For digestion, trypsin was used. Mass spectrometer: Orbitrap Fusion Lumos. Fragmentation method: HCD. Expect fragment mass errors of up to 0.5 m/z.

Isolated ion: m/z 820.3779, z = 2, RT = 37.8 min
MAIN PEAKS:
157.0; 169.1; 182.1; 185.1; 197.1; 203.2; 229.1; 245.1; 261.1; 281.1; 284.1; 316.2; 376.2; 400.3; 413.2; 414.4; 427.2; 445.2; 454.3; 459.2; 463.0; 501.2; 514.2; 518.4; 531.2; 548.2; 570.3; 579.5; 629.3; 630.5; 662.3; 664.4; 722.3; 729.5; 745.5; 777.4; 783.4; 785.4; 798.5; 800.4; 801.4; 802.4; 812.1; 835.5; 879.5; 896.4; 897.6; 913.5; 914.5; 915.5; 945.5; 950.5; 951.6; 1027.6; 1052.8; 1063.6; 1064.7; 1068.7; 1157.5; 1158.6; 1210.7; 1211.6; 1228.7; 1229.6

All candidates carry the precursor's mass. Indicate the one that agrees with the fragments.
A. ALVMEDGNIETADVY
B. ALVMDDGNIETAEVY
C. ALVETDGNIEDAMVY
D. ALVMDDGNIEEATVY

C, i.e. ALVETDGNIEDAMVY. Matched b and y ions stand at 4 for A, 4 for B, 11 for C and 4 for D.

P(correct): 0.99
Fragment ions:
157.0 a2
182.1 y1
185.1 b2
281.1 y2
284.1 b3
413.2 b4
514.2 b5
629.3 b6
800.4 b8
801.4 b8 13C
896.4 b9-NH3
913.5 b9
914.5 b9 13C
1157.5 b11
1158.6 b11 13C
1228.7 b12
1229.6 b12 13C